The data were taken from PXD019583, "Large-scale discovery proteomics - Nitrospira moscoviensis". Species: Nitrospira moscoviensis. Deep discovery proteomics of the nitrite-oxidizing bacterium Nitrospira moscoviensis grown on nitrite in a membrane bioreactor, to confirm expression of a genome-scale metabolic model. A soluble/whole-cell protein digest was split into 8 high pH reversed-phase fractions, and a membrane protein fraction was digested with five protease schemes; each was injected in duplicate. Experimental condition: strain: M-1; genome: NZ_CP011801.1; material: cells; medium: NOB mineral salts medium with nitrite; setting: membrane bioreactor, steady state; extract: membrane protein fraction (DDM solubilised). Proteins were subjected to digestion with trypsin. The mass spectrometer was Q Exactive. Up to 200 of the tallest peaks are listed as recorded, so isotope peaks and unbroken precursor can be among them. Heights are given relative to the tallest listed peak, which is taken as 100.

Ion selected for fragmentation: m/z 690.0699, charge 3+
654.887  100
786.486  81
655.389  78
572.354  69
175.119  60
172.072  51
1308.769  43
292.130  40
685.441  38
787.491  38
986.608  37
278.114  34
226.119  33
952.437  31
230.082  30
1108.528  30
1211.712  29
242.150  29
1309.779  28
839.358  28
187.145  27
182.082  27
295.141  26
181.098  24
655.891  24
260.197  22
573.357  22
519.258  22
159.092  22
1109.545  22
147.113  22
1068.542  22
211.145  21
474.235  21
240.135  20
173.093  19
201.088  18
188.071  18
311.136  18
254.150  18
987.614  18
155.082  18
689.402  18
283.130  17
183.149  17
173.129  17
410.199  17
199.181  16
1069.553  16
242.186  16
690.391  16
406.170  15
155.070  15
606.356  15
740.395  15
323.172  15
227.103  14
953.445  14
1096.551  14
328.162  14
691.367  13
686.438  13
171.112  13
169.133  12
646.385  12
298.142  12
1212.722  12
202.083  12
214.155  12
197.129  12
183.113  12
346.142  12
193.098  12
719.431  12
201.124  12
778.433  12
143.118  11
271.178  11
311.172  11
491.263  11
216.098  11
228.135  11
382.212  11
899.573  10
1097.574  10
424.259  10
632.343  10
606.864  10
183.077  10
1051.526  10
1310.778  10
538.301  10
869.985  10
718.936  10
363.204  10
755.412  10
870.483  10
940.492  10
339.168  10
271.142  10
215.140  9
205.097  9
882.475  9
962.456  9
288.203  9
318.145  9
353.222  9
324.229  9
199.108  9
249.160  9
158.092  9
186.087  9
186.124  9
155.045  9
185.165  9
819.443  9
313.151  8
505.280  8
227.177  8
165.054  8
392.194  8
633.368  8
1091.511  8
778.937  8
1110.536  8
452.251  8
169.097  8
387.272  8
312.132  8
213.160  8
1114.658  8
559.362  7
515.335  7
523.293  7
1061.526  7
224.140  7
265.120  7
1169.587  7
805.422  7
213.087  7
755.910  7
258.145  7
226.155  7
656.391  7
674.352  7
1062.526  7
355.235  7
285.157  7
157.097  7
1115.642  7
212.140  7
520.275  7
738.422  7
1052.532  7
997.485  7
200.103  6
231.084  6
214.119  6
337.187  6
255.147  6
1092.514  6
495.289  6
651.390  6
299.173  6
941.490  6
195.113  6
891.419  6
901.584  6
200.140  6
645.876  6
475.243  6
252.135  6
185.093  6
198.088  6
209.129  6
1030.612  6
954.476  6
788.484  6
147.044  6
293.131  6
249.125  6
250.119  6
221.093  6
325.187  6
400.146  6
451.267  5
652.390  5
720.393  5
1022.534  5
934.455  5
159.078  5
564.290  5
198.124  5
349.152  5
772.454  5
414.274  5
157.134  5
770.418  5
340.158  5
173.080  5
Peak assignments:
  175.119 y1
  288.203 y2
  387.272 y3
  515.335 y4
  572.354 y5
  685.441 y6
  786.486 y7
  899.573 y8
  986.608 y9
  1114.658 y10
  1211.712 y11
  606.356 y11^2
  1308.769 y12
  654.887 y12^2
  718.936 y13^2
  278.114 b3
  406.170 b4
  519.258 b5
  632.343 b6
  158.092 y1-NH3
  271.178 y2-NH3
  645.876 y12-H2O^2
  250.119 a3
  491.263 a5
  285.157 internal GQV
  295.141 internal PQS-H2O
  299.173 internal LGQ
  313.151 internal PQS
  323.172 internal PPQ
  349.152 internal GYQ
  355.235 internal QLI
  451.267 internal KPPQ
  523.293 internal PPQSI
  573.357 y5 isotope
  655.389 y12^2 isotope
  655.891 y12^2 2nd isotope
  656.391 y12^2 3rd isotope
  686.438 y6 isotope
  787.491 y7 isotope
  987.614 y9 isotope
  1212.722 y11 isotope
  1309.779 y12 isotope
  1310.778 y12 2nd isotope
Putative peptide: GGYQLIKPPQSITLGQVIR
Probability correct: 99%
Mass error: +1.8 ppm | Backbone bonds with an ion: 16 of 18 | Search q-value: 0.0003 | Species: Nitrospira moscoviensis | Precursor neutral mass: 2067.188 Da